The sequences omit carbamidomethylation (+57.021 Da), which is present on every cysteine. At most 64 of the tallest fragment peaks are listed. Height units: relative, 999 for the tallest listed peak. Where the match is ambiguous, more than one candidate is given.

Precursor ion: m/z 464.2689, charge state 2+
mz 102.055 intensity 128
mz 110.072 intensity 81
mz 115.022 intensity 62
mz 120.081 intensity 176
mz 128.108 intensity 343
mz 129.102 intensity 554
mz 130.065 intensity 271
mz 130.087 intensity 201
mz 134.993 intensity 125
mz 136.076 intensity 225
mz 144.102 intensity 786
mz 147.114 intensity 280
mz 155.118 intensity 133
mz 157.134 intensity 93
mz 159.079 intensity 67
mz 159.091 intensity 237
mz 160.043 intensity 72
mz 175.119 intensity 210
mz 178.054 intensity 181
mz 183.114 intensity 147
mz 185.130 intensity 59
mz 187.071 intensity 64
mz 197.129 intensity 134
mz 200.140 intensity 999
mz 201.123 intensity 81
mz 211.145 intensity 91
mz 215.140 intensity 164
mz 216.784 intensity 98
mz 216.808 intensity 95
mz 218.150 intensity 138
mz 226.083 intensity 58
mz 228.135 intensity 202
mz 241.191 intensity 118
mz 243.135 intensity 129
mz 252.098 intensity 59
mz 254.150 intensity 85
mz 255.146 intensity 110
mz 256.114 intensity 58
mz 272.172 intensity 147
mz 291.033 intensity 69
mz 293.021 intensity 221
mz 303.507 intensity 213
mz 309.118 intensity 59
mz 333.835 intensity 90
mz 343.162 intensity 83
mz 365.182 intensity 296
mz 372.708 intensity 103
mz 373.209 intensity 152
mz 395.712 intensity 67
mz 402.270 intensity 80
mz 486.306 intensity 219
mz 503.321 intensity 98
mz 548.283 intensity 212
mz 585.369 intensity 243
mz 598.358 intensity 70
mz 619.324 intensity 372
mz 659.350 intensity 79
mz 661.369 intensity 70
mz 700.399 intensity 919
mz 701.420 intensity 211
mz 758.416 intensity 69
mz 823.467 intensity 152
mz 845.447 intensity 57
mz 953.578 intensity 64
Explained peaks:
175.119 y1
272.172 y2
486.306 y4
585.369 y5
700.399 y6
228.135 b2
343.162 b3
255.146 y2-NH3
200.140 a2
Leading candidate: NIDVTIPR
Confidence in the match: 0.99
Formula: C40H70N12O13; Mass error: +5.1 ppm; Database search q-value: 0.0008; Neutral mass: 926.523 Da; Residues whose order the peaks leave open: N1-I2, T5-I6

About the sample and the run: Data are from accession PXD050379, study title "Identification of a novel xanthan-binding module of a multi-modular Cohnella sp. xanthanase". Sample origin: Cohnella sp. The sample: strain: 56 VKM B-36720; genome: JAZDQE000000000; material: culture supernatant (secretome); extract: in-gel tryptic digest. Peptides were produced with trypsin as the protease. Fragmentation: HCD; instrument: Q Exactive HF.